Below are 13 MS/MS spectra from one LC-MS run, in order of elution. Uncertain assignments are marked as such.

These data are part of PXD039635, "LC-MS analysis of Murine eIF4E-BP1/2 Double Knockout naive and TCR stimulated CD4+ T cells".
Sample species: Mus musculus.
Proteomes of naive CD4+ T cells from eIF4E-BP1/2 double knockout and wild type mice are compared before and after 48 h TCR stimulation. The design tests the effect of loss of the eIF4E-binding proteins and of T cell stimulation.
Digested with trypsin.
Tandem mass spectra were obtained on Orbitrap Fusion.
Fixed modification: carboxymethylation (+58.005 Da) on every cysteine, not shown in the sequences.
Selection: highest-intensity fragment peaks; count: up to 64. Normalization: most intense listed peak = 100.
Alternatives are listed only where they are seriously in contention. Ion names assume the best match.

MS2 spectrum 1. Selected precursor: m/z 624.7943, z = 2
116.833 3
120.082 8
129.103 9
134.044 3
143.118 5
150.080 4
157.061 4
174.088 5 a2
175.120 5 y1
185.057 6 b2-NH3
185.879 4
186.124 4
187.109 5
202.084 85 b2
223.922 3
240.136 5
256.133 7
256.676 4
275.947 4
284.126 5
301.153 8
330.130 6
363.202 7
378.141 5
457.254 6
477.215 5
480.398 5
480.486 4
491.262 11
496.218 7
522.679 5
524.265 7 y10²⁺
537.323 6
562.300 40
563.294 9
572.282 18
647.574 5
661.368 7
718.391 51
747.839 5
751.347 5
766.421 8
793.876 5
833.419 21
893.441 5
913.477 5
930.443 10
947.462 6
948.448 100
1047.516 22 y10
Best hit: NSNPSTESVSAR 60%

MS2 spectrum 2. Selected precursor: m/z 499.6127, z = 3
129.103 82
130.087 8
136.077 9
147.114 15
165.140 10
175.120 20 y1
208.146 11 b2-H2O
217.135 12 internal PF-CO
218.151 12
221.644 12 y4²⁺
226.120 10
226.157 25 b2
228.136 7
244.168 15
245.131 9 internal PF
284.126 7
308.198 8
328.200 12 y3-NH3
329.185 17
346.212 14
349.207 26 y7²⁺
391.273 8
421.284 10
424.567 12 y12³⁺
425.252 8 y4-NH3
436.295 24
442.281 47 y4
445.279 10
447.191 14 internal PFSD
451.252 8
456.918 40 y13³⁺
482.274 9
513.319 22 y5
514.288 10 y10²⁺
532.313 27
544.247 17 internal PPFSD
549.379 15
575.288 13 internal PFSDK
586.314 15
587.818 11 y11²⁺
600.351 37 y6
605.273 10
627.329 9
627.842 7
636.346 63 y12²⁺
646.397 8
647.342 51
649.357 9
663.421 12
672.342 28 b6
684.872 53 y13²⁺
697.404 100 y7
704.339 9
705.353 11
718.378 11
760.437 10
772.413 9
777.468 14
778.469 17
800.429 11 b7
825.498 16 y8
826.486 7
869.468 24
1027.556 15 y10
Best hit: KPPFSDKPSAPLGR 99%

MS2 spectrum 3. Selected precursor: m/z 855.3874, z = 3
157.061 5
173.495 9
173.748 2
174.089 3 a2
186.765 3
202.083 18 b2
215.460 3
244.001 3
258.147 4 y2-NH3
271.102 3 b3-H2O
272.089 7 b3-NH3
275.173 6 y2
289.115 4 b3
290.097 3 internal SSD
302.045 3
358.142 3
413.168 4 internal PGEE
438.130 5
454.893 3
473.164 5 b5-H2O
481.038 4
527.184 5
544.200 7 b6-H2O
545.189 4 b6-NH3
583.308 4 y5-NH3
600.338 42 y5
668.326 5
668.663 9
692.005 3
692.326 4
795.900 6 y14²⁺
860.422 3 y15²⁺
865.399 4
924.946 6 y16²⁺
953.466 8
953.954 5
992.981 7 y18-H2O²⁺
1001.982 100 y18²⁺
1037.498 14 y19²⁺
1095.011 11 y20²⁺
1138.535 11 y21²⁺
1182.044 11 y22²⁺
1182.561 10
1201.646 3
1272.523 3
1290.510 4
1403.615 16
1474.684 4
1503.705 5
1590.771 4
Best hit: SNSSDAPGEESSSETEKEIPVEQK 90%

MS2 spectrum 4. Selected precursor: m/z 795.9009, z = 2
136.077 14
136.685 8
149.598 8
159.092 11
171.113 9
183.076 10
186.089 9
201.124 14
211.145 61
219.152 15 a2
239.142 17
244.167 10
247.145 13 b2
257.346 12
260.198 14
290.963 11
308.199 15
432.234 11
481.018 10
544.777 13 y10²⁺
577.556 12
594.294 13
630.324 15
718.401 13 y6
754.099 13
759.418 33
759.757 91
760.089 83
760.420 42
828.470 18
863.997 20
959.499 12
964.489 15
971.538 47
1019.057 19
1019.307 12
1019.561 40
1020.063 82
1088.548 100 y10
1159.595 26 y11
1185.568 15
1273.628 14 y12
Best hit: VFANAPDSACVIGLR 90%

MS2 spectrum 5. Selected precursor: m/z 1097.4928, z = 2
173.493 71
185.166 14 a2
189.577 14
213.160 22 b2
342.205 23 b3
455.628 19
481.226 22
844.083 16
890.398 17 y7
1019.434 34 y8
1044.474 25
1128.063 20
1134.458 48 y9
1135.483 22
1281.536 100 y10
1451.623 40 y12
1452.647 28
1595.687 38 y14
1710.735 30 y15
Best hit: VLEAADGSGIFDEDEDDLQR 90%

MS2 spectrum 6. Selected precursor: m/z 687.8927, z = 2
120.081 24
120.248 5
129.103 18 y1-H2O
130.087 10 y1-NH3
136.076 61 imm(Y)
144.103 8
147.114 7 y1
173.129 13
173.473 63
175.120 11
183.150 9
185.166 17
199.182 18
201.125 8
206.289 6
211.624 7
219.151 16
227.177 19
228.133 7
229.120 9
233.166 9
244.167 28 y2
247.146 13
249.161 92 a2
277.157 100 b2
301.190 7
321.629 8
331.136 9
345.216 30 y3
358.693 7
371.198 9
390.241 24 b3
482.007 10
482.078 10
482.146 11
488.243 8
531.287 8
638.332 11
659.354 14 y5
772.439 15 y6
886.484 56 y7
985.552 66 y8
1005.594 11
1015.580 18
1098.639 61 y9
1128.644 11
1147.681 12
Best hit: LYIVNLQWTPK 99%

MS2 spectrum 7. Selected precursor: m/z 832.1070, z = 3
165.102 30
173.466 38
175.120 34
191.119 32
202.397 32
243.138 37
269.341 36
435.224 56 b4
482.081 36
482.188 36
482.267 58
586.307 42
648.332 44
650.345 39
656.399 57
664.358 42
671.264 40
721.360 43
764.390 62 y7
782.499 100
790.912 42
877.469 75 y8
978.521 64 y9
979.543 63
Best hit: VTFSPGTSLLQGQSLTLTLDSNSK 60%

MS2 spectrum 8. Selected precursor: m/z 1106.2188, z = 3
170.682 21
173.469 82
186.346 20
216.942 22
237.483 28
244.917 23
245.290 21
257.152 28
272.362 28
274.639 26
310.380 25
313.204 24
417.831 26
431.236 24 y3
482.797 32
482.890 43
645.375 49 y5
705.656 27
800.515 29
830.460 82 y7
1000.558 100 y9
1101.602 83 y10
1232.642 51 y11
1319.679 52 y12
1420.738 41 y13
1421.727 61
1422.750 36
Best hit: EELEQASQAQGAQLTAQLTSMTGLNATLQQR 90%

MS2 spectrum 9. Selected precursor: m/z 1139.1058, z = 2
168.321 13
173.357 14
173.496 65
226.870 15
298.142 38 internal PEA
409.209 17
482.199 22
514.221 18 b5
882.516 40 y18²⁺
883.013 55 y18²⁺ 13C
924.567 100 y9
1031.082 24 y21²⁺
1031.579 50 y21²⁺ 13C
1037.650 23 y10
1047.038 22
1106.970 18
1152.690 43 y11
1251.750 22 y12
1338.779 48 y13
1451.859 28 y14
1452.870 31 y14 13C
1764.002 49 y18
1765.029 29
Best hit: SEPEAPGSALSVDLPGLLGQLAR 90%

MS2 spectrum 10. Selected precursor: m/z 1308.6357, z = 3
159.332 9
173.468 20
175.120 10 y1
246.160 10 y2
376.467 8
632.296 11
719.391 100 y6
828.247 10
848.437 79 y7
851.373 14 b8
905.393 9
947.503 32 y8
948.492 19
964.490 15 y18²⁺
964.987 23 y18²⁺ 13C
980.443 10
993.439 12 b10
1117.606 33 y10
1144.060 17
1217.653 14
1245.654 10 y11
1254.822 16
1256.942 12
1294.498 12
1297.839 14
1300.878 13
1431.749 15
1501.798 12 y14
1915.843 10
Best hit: ALCGFTEAAAQAAYLVGVSDPNSQAGQQGLVEPTQFAR 90%

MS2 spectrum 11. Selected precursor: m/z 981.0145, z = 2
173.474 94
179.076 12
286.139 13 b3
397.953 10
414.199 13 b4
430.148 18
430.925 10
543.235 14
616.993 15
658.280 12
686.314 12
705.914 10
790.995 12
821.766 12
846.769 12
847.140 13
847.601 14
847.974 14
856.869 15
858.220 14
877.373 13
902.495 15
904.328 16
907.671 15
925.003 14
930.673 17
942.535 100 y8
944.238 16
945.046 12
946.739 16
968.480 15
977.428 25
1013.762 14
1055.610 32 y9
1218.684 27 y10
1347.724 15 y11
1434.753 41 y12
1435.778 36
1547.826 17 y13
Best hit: DGIQLSEYLPEVTDLLR 90%

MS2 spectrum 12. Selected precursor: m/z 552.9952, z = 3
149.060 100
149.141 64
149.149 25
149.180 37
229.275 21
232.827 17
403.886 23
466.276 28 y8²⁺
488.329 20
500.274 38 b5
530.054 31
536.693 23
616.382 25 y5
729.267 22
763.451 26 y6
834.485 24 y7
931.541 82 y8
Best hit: IALSDLIPAFQSLLR 90%

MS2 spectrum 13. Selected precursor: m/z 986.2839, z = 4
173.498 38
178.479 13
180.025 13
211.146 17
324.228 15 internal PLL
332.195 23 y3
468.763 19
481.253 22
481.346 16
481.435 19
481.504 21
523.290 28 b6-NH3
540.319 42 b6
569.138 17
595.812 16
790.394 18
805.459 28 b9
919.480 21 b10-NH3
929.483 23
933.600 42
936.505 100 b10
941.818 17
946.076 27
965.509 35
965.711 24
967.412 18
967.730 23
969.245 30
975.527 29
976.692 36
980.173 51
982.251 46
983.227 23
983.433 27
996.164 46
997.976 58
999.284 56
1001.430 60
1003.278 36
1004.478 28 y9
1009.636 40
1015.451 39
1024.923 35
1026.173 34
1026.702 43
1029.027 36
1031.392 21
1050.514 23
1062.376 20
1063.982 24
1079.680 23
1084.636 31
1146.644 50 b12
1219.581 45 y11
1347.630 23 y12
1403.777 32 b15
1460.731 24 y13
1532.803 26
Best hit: QGLLGAPPAMPLLSGPALSTALLQLALQSQSQNQSQGQK 90%